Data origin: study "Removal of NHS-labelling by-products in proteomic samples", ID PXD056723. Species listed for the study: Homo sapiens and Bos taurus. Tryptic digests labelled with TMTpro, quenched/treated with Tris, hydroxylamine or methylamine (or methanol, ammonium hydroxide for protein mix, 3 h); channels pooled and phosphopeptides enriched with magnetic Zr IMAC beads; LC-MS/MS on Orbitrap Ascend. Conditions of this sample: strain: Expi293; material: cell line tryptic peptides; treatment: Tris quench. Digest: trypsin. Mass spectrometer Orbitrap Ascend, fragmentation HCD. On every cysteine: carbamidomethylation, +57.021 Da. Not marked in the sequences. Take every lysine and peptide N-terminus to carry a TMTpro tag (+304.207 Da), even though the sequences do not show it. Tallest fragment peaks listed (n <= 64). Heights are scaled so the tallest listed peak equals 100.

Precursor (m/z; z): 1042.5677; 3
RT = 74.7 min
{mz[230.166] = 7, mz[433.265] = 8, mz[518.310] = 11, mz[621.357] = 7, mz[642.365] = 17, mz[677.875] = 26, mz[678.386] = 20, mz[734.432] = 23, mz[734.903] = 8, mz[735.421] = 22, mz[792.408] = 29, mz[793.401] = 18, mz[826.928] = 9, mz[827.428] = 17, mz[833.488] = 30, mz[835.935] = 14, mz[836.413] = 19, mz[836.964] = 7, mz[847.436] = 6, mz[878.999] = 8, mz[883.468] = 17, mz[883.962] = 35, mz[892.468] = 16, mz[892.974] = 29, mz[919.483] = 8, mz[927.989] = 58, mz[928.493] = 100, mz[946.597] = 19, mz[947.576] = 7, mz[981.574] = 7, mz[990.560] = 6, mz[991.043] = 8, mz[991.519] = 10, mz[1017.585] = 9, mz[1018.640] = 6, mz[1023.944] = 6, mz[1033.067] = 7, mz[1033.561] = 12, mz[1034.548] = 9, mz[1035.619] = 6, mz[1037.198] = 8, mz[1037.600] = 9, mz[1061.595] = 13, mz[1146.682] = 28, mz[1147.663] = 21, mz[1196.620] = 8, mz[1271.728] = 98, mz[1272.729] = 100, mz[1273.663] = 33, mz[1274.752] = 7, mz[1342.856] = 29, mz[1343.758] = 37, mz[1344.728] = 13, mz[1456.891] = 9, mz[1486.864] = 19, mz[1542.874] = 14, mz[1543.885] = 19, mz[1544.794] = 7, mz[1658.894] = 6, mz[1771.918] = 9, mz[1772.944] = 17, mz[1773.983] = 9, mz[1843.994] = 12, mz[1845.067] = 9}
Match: QSTLVIAEHANDSLAPITLNTITAATR (confident, 99%)
Monoisotopic mass: 3124.7053 Da; Cleavage: one end was not made by the enzyme
Fragment matches:
  433.265 b1
  621.357 b3
  642.365 b9(2+)
  677.875 b10(2+)
  734.432 b4
  734.903 b11(2+)
  792.408 b12(2+)
  826.928 b13-H2O(2+)
  827.428 b13-NH3(2+)
  833.488 b5
  835.935 b13(2+)
  883.468 b14-H2O(2+)
  883.962 b14-NH3(2+)
  892.468 b14(2+)
  892.974 b14(2+) iso1
  919.483 b15-NH3(2+)
  927.989 b15(2+)
  928.493 b15(2+) iso1
  946.597 b6
  1033.067 b17(2+)
  1033.561 b17(2+) iso1
  1061.595 y10
  1146.682 b8
  1196.620 y23(2+)
  1271.728 y12
  1272.729 y12 iso1
  1542.874 y15
  1543.885 y15 iso1
  1771.918 y17